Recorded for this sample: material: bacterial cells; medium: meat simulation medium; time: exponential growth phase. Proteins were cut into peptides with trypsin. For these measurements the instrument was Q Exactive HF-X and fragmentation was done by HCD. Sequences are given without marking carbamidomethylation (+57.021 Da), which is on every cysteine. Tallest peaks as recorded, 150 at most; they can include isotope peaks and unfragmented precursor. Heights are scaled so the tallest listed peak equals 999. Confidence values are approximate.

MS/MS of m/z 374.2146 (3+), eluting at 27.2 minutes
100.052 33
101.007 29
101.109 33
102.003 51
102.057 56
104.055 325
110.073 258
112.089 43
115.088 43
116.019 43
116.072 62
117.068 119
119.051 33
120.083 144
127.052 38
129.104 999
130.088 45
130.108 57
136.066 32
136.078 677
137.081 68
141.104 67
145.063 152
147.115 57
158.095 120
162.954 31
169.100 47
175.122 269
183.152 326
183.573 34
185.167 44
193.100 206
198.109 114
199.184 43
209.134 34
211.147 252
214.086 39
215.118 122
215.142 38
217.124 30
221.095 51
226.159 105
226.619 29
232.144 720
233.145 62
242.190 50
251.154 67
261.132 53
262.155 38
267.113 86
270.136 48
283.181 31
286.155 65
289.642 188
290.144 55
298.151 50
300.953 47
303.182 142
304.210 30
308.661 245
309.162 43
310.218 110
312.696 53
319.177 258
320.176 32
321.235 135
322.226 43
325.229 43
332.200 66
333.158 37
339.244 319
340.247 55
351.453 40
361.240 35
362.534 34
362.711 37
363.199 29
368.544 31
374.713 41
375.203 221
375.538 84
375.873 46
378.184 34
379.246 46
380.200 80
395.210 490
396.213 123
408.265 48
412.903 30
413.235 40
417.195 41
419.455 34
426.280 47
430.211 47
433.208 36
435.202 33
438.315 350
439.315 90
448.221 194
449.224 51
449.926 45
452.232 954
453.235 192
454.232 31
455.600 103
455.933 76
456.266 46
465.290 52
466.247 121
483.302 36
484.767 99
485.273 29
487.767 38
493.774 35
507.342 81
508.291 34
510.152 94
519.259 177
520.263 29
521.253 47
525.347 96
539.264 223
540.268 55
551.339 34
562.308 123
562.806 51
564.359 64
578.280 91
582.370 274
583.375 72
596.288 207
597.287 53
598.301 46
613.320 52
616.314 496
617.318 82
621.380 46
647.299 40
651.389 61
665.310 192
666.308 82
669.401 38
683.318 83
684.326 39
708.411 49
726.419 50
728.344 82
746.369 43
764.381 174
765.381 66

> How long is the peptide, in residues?
A total of 11 residues.

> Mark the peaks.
[(101.109, "a_1"), (112.089, "imm R-NH3"), (117.068, "SG-CO internal"), (127.052, "SG-H2O internal"), (136.078, "imm Y"), (137.081, "imm Y 13C"), (145.063, "SG internal"), (158.095, "y_1-NH3"), (175.122, "y_1"), (193.100, "GY-CO internal"), (198.109, "y_3++"), (209.134, "b_2-NH3"), (211.147, "b_4-NH3++"), (215.118, "y_2-NH3"), (221.095, "GY internal"), (226.159, "b_2"), (226.619, "y_4++"), (232.144, "y_2"), (233.145, "y_2 13C"), (261.132, "y_5-H2O++"), (270.136, "y_5++"), (289.642, "y_6-H2O++"), (290.144, "y_6-H2O++ 13C"), (310.218, "PIV internal"), (321.235, "b_3-H2O"), (333.158, "y_7-H2O++"), (339.244, "b_3"), (340.247, "b_3 13C"), (378.184, "y_3-NH3"), (395.210, "y_3"), (396.213, "y_3 13C"), (435.202, "y_4-NH3"), (438.315, "b_4"), (439.315, "b_4 13C"), (452.232, "y_4"), (453.235, "y_4 13C"), (487.767, "y_10-H2O++"), (507.342, "b_5-H2O"), (521.253, "y_5-H2O"), (525.347, "b_5"), (539.264, "y_5"), (540.268, "y_5 13C"), (564.359, "b_6-H2O"), (578.280, "y_6-H2O"), (582.370, "b_6"), (583.375, "b_6 13C"), (596.288, "y_6"), (597.287, "y_6 13C"), (651.389, "b_7-H2O"), (665.310, "y_7-H2O"), (666.308, "y_7-H2O 13C"), (669.401, "b_7"), (683.318, "y_7"), (684.326, "y_7 13C"), (708.411, "b_8-H2O"), (726.419, "b_8"), (764.381, "y_8-H2O"), (765.381, "y_8-H2O 13C")]

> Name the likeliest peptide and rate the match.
{"KPIVSGSGYGR": "99%"}

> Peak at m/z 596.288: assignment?
The annotation at m/z 596.288 is y_6, which stands for the last 6 residues (GSGYGR), charge 1+.